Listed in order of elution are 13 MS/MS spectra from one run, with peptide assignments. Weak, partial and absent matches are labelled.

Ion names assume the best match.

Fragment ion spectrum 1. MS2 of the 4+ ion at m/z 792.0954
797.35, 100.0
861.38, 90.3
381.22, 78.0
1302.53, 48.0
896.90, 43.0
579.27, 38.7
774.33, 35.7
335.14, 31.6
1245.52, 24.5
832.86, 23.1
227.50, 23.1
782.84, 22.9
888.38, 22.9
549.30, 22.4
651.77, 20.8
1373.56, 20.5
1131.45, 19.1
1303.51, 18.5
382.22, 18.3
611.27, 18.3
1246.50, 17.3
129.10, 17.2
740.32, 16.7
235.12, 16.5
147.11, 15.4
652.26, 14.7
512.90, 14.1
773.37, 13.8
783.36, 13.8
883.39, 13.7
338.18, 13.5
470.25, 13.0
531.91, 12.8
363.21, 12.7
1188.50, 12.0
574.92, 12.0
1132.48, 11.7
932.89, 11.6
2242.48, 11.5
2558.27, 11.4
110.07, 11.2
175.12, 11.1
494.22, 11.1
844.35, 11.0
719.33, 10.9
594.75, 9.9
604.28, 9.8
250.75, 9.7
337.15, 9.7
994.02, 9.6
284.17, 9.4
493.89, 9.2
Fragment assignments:
* 147.11 = y1 +K
* 381.22 = y3 +PH
* 611.27 = y5 +DD
* 888.38 = y7 +NY
* 1131.45 = y10 +GGE
* 1188.50 = y11 +G
* 594.75 = y11²⁺
* 1245.52 = y12 +G
* 1302.53 = y13 +G
* 651.77 = y13²⁺
* 1373.56 = y14 +A
* 740.32 = b17²⁺
* 493.89 = b17³⁺
* 512.90 = b18³⁺ +G
* 797.35 = b19²⁺ +G
* 531.91 = b19³⁺
* 832.86 = b20²⁺ +A
* 861.38 = b21²⁺ +G
* 896.90 = b22²⁺ +A
* 129.10 = y1-H2O
* 235.12 = int. PH
* 110.07 = imm H
* 494.22 = b17³⁺+i
Candidate peptides: {"LKTDNAGDQHGGGGGGGGGAGAAGGGGGENYDDPHK": "90%"}
Mods: none
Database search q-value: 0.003
Measured neutral mass: 3164.352 Da

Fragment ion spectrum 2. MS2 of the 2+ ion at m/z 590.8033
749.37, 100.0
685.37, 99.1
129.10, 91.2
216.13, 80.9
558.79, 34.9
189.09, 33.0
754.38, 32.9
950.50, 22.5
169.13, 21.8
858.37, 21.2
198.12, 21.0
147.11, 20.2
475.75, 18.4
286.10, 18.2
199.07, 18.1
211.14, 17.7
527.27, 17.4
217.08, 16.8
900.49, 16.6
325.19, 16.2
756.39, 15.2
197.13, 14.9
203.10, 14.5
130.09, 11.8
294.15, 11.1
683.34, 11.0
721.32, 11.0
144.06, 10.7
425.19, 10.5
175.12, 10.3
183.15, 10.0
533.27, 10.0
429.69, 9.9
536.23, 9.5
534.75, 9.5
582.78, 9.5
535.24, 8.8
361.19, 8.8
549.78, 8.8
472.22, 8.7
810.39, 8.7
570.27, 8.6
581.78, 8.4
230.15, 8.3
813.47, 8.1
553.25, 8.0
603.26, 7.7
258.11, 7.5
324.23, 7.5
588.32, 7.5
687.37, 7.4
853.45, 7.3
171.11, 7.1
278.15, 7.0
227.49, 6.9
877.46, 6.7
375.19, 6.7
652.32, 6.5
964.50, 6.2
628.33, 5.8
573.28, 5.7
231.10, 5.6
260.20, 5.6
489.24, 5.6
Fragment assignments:
* 175.12 = y1 +R
* 570.27 = y4 +EHE
* 683.34 = y5 +L
* 754.38 = y6 +A
* 853.45 = y7 +V
* 950.50 = y8 +P
* 475.75 = y8²⁺
* 231.10 = b2 +TE
* 203.10 = a2
Candidate peptides: {"TEPVALEHER": "90%"}
Mods: none
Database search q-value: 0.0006
Measured neutral mass: 1179.592 Da

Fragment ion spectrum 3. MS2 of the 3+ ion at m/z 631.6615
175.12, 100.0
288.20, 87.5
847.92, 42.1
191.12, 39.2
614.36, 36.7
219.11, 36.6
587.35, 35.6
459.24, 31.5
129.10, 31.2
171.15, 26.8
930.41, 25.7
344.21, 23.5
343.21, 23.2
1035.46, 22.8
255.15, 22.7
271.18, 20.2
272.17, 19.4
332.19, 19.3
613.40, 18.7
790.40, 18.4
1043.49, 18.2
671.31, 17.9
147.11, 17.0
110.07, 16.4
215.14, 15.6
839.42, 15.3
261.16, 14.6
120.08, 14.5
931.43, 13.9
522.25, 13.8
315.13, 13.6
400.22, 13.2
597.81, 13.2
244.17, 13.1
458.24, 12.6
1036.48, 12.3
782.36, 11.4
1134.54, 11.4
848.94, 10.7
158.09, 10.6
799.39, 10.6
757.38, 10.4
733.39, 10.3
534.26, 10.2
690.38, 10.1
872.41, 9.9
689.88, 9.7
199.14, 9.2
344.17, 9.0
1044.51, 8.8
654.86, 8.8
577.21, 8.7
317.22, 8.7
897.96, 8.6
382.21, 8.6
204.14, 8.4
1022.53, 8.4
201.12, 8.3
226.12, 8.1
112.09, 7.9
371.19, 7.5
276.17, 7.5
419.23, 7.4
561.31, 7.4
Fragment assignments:
* 175.12 = y1 +R
* 272.17 = y2 +P
* 597.81 = y10²⁺
* 689.88 = y12²⁺ +AL
* 733.39 = y13²⁺ +S
* 790.40 = y14²⁺ +N
* 847.92 = y15²⁺ +D
* 199.14 = b2 +VV
* 158.09 = y1-NH3
* 255.15 = y2-NH3
* 839.42 = y15-NH3²⁺
* 171.15 = a2
* 110.07 = imm H
* 112.09 = imm R-NH3
* 690.38 = y12²⁺+i
Candidate peptides: {"VVDNSALGNTPYHRPPR": "90%"}
Mods: none
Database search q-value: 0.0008
Measured neutral mass: 1891.963 Da
Apparently also in the isolation window: AFLMQHDSANK (2+, m/z 631.30): y1 147.11, b2 219.11, y2 261.16, b3 332.19, y4 419.23, y5 534.26, y6 671.31, y8 930.41

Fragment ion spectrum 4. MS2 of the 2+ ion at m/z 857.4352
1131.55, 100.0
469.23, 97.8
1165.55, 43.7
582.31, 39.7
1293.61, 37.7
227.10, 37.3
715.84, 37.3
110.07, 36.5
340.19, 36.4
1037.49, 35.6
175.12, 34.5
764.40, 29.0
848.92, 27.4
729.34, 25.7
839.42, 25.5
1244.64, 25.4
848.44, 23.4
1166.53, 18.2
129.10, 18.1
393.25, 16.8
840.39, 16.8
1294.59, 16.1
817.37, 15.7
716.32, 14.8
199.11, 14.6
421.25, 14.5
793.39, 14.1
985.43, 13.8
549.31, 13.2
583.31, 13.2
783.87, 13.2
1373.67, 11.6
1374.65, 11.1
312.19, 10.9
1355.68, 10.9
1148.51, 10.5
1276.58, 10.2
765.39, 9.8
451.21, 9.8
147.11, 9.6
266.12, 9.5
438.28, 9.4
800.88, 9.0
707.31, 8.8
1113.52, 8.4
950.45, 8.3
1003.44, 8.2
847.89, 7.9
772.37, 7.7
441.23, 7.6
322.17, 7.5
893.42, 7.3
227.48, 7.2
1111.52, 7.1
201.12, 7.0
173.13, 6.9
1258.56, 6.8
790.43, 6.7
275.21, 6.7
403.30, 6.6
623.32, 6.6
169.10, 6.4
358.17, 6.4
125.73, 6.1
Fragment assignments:
* 175.12 = y1 +R
* 764.40 = y6
* 893.42 = y7 +E
* 1037.49 = y9 +GS
* 1165.55 = y10 +Q
* 1293.61 = y11 +Q
* 715.84 = y12²⁺ +H
* 772.37 = y13²⁺ +L
* 800.88 = y14²⁺ +G
* 421.25 = b4
* 549.31 = b5 +Q
* 950.45 = b9
* 1148.51 = y10-NH3
* 1276.58 = y11-NH3
* 848.44 = prec-H2O²⁺
* 848.92 = prec-NH3²⁺
* 110.07 = imm H
Candidate peptides: {"LGLHQQGSEPSYLER": "99%"}
Mods: none
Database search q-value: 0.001
Measured neutral mass: 1712.856 Da

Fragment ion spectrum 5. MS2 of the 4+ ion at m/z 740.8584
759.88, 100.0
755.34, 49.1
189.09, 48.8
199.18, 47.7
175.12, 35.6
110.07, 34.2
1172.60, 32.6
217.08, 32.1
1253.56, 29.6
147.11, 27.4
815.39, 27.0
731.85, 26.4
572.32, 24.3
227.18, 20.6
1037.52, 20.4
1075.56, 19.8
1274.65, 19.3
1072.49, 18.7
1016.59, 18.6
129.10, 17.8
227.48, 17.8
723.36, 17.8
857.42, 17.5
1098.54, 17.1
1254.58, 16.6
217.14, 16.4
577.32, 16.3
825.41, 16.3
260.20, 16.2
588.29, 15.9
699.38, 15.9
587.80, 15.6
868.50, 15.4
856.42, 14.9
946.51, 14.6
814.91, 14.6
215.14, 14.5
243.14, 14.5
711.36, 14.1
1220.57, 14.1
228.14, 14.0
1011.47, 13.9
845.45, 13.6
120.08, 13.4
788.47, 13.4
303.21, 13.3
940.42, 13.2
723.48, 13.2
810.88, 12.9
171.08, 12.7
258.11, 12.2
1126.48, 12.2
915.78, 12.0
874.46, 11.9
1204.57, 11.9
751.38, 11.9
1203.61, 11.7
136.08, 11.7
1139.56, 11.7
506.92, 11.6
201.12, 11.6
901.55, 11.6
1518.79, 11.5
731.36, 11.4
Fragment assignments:
* 147.11 = y1 +K
* 303.21 = y2 +R
* 572.32 = y5 +GPD
* 845.45 = y8 +SSV
* 1075.56 = y10 +ET
* 1203.61 = y11 +Q
* 1274.65 = y12 +A
* 711.36 = y13²⁺ +F
* 759.88 = y14²⁺ +P
* 506.92 = y14³⁺
* 217.08 = b2 +SE
* 856.42 = b8
* 1072.49 = b10 +SE
* 129.10 = y1-H2O
* 751.38 = y14-NH3²⁺
* 814.91 = y15-H2O²⁺
* 815.39 = y15-NH3²⁺
* 189.09 = a2
* 120.08 = imm F
Candidate peptides: {"SEPVKEEGSELEQPFAQETSSVGPDRK": "90%"}
Mods: none
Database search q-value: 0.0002
Measured neutral mass: 2959.404 Da

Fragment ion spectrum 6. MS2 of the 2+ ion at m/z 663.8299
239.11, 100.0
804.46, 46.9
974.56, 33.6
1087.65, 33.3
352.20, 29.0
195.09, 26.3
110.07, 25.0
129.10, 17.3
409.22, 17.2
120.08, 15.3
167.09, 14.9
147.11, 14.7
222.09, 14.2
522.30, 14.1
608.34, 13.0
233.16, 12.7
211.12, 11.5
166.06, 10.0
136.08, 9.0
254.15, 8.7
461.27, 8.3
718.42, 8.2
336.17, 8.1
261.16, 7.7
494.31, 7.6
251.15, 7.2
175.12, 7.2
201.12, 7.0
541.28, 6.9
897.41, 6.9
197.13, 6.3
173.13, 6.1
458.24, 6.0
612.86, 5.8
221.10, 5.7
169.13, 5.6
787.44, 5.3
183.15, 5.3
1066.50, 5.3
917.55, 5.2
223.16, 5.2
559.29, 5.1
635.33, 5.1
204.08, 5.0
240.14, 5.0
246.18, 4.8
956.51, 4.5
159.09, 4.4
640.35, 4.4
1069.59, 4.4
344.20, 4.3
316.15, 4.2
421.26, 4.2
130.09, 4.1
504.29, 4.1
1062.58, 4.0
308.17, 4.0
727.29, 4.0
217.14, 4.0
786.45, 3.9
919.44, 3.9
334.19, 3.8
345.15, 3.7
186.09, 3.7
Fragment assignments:
* 147.11 = y1 +K
* 919.44 = y8
* 1066.50 = y9 +F
* 261.16 = b2 +IF
* 129.10 = y1-H2O
* 130.09 = y1-NH3
* 233.16 = a2
* 120.08 = imm F
Candidate peptides: {"IFFIQAC(+57.02)QGDK": "70%"}
Measured neutral mass: 1325.645 Da
Apparently also in the isolation window: THLGLPVFNTVK (2+, m/z 663.38): b2 239.11, y2 246.18, b3 352.20, b4 409.22, y4 461.27, b5 522.30, y5 608.34, b7 718.42, y7 804.46, y8 917.55, y9 974.56, y10 1087.65

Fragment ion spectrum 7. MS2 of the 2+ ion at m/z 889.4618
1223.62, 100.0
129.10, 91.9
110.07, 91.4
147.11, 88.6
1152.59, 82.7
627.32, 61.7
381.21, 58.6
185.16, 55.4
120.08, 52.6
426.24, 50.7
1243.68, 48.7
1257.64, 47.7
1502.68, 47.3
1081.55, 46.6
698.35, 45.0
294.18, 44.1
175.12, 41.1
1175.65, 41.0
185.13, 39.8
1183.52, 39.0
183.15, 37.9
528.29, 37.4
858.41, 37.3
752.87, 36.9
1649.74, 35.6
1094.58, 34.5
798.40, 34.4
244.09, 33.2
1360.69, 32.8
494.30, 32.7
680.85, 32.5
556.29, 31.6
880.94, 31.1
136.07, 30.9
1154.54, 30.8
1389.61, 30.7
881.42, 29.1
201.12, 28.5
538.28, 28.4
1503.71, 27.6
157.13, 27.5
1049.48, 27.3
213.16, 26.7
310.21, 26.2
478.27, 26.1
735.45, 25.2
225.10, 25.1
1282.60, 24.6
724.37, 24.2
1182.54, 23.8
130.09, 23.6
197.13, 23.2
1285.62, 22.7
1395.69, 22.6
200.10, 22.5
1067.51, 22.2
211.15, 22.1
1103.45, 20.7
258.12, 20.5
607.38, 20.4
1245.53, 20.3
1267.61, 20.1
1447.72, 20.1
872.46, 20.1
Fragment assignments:
* 175.12 = y1 +R
* 1094.58 = y9
* 1257.64 = y10 +Y
* 200.10 = b2 +AQ
* 110.07 = imm H
* 120.08 = imm F
* 136.07 = imm Y
Candidate peptides: {"AQLAHYNFQFVVGQR": "85%"}
Mods: none
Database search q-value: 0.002
Measured neutral mass: 1776.909 Da

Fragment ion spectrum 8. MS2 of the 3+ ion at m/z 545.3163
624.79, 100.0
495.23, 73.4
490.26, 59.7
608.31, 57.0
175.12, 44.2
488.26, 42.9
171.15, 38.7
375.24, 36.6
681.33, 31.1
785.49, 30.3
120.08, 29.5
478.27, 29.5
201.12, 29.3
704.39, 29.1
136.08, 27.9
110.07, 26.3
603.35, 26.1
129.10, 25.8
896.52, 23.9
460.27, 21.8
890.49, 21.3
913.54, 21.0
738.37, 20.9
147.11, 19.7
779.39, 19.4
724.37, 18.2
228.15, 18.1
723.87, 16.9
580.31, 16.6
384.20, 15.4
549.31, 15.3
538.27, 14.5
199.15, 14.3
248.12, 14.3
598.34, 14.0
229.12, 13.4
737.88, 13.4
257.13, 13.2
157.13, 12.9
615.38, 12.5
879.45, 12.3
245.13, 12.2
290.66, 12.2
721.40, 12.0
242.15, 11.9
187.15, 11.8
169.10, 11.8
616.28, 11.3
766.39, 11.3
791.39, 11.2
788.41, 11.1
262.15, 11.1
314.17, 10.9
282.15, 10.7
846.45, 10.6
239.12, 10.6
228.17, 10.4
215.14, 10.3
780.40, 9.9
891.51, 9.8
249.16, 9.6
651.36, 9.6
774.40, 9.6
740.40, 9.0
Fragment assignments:
* 147.11 = y1 +K
* 615.38 = y5
* 785.49 = y7 +GI
* 913.54 = y8 +Q
* 239.12 = b2 +HT
* 495.23 = b4 +QQ
* 248.12 = b4²⁺
* 608.31 = b5 +I
* 721.40 = b6 +I
* 129.10 = y1-H2O
* 598.34 = y5-NH3
* 896.52 = y8-NH3
* 110.07 = imm H
Candidate peptides: {"HTQQIIQGIQQLVK": "99%"}
Mods: none
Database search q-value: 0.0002
Measured neutral mass: 1632.927 Da
Apparently also in the isolation window: VVDLLAPYAK (2+, m/z 544.82): b2 199.15, b3 314.17, y4 478.27, y5 549.31, y8 890.49

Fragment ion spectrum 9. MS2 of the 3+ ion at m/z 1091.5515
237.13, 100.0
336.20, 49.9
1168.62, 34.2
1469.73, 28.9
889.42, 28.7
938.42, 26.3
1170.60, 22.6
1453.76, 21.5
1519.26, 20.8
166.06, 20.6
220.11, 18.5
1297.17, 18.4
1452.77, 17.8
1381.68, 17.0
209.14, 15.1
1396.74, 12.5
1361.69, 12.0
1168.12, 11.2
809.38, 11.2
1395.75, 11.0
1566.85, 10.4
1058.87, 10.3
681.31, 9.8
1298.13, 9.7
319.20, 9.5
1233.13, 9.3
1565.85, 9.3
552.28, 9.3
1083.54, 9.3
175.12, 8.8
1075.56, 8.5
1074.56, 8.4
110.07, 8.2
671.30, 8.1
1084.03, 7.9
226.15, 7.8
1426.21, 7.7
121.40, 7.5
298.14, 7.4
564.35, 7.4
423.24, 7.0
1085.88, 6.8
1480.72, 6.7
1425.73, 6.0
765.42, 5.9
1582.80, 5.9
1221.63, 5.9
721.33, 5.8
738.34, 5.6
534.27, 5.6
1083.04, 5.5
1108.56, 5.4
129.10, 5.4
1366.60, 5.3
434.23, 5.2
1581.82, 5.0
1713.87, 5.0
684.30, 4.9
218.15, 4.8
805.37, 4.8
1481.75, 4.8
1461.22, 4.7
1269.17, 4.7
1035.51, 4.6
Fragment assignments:
* 218.15 = y2 +AK
* 319.20 = y3 +T
* 434.23 = y4 +D
* 721.33 = y7 +GTE
* 889.42 = y9 +PA
* 1170.60 = y12 +PAL
* 1395.75 = y14 +PK
* 1452.77 = y15 +G
* 1565.85 = y16 +L
* 1168.12 = y23²⁺
* 237.13 = b2 +VH
* 336.20 = b3 +V
* 423.24 = b4 +S
* 552.28 = b5 +E
* 681.31 = b6 +E
* 738.34 = b7 +G
* 809.38 = b8 +A
* 938.42 = b9 +E
* 1366.60 = b13
* 129.10 = y1-H2O
* 534.27 = b5-H2O
* 209.14 = a2
* 1085.88 = prec-NH3³⁺
* 226.15 = int. PK
* 298.14 = int. AEP
* 110.07 = imm H
* 1396.74 = y14+i
* 1453.76 = y15+i
* 1566.85 = y16+i
Candidate peptides: {"VHVSEEGAEPEAMLEVLGPKPALPAGTEDTAK": "99%"}
Mods: none
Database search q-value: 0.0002
Measured neutral mass: 3271.633 Da

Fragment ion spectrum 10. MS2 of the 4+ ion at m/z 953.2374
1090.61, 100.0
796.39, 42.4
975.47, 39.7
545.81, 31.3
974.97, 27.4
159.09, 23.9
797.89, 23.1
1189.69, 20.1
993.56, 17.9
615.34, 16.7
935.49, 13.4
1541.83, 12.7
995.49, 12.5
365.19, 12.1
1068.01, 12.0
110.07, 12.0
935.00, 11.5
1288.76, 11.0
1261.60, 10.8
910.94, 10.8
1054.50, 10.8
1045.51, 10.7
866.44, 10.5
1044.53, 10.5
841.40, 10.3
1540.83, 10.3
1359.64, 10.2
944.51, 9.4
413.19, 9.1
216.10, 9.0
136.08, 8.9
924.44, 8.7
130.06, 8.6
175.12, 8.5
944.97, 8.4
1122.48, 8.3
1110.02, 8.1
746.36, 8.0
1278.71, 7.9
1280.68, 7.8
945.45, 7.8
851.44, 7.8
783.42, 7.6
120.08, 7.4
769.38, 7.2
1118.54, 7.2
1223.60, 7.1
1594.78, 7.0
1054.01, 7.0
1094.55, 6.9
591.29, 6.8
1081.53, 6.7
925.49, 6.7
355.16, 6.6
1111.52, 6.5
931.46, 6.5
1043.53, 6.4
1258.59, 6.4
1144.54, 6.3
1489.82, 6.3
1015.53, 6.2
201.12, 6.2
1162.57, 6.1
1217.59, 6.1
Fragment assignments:
* 783.42 = y7
* 993.56 = y9 +PI
* 1090.61 = y10 +P
* 545.81 = y10²⁺
* 1189.69 = y11 +V
* 1288.76 = y12 +V
* 413.19 = b3 +FQH
* 931.46 = b8
* 1044.53 = b9 +I
* 591.29 = b10²⁺ +H
* 1280.68 = b11 +V
* 1594.78 = b14 +GQE
* 797.89 = b14²⁺
* 910.94 = b16²⁺ +PE
* 974.97 = b17²⁺ +Q
* 1068.01 = b18²⁺ +W
* 1118.54 = b19²⁺ +T
* 1261.60 = b22²⁺ +SQA
* 841.40 = b22³⁺
* 1110.02 = b19-NH3²⁺
* 1217.59 = b21-NH3²⁺
* 201.12 = int. IS
* 216.10 = int. SQ
* 110.07 = imm H
* 120.08 = imm F
* 159.09 = imm W
* 975.47 = b17²⁺+i
Candidate peptides: {"FQHFATQAIHVGQEPEQWTSQAVVPPISLSTTFK": "90%"}
Mods: none
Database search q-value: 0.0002
Measured neutral mass: 3808.920 Da

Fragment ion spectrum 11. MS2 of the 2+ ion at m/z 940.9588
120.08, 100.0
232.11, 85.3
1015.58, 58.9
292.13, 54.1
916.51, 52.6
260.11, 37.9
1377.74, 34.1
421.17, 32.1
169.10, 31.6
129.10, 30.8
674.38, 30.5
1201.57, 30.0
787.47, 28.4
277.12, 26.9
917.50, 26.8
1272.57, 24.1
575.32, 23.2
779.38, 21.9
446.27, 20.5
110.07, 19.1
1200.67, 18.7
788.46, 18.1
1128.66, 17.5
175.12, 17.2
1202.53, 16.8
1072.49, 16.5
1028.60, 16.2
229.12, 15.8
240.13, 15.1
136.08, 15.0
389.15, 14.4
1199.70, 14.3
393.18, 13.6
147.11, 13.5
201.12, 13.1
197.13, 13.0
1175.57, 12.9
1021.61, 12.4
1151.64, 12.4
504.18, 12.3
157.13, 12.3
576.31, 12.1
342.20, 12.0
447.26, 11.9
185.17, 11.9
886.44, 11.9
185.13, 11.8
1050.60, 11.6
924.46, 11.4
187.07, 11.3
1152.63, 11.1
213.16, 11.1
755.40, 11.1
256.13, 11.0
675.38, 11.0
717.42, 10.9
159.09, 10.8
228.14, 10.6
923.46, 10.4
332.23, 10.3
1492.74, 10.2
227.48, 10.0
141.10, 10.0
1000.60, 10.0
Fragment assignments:
* 147.11 = y1 +K
* 717.42 = y6
* 1050.60 = y9 +GLY
* 1151.64 = y10 +T
* 1377.74 = y12 +PE
* 1492.74 = y13 +D
* 260.11 = b2 +C(+57.02)V
* 389.15 = b3 +E
* 504.18 = b4 +D
* 129.10 = y1-H2O
* 232.11 = a2
* 136.08 = imm Y
Candidate peptides: {"C(+57.02)VEDPETGLYMLQVVK": "90%"}
Mods: carbamidomethylation on C1
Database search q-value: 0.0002
Measured neutral mass: 1879.903 Da

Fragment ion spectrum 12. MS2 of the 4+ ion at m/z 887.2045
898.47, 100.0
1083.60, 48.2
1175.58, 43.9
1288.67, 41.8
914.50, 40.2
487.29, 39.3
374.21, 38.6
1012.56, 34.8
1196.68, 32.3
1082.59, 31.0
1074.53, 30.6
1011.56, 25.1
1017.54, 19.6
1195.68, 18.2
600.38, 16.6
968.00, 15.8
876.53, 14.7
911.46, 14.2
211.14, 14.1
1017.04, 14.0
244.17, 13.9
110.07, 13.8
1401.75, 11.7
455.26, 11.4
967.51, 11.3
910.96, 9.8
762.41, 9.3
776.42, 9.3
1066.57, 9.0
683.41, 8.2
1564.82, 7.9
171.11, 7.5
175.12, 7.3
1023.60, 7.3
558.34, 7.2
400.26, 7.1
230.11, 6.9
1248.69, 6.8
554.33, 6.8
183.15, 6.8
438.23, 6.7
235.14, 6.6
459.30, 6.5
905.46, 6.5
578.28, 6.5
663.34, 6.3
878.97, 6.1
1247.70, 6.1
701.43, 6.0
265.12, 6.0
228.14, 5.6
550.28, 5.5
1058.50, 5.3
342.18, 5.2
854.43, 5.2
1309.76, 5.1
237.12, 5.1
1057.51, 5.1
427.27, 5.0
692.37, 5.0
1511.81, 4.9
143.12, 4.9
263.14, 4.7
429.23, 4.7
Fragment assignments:
* 244.17 = y2 +PK
* 876.53 = y8
* 1023.60 = y9 +F
* 1247.70 = y11 +SH
* 910.96 = y16²⁺
* 967.51 = y17²⁺ +L
* 1017.04 = y18²⁺ +V
* 1066.57 = y19²⁺ +V
* 171.11 = b2 +AV
* 228.14 = b3 +G
* 342.18 = b4 +N
* 455.26 = b5 +I
* 554.33 = b6 +V
* 1057.51 = b11
* 438.23 = b5-NH3
* 911.46 = b10-NH3
* 143.12 = a2
* 427.27 = a5
* 110.07 = imm H
* 968.00 = y17²⁺+i
* 1017.54 = y18²⁺+i
Candidate peptides: {"AVGNIVTGTDEQTQVVLNC(+57.02)DALSHFPALLTHPK": "90%"}
Mods: carbamidomethylation on C19
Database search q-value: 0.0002
Measured neutral mass: 3544.789 Da

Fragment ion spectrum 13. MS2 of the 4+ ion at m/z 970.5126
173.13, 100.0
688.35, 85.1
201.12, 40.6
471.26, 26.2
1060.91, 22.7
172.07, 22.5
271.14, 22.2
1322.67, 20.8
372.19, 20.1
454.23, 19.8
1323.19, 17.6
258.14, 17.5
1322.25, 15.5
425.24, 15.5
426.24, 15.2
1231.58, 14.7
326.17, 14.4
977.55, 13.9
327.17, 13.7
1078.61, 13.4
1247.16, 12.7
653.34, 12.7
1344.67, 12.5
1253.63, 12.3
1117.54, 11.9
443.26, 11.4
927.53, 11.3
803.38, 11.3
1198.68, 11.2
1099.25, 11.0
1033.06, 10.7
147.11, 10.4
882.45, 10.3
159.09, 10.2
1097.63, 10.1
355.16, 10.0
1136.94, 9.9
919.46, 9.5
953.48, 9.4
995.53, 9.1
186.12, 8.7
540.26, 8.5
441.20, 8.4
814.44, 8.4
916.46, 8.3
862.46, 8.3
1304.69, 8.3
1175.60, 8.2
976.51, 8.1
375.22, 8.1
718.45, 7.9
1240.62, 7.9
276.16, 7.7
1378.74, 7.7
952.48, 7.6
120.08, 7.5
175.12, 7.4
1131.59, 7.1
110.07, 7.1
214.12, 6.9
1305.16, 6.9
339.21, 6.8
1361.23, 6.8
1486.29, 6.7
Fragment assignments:
* 147.11 = y1 +K
* 276.16 = y2 +E
* 375.22 = y3 +V
* 688.35 = y6 +PSE
* 803.38 = y7 +D
* 916.46 = y8 +L
* 1117.54 = y10 +SN
* 1231.58 = y11 +N
* 1344.67 = y12 +L
* 919.46 = y16²⁺
* 1175.60 = y21²⁺
* 1253.63 = y23²⁺ +GV
* 1136.94 = y31³⁺
* 201.12 = b2 +SL
* 258.14 = b3 +G
* 372.19 = b4 +N
* 471.26 = b5 +V
* 355.16 = b4-NH3
* 454.23 = b5-NH3
* 173.13 = a2
* 443.26 = a5
* 172.07 = int. GN
* 186.12 = int. NV-CO
* 214.12 = int. NV
* 271.14 = int. GNV
* 326.17 = int. IDP
* 425.24 = int. VIDP
* 441.20 = int. DPLD
* 110.07 = imm H
Candidate peptides: {"SLGNVIDPLDVIHGVTLQGLHDQLLNSNLDPSEVEK": "99%"}
Mods: none
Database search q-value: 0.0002
Measured neutral mass: 3878.021 Da

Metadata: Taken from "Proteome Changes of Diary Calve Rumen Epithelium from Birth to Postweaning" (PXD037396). Taxonomy: Bos taurus. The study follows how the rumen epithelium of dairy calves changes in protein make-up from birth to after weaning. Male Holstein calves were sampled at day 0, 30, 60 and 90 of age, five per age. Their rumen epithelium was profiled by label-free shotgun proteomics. Protease: trypsin. Tandem mass spectra were obtained on Q Exactive HF by means of HCD fragmentation.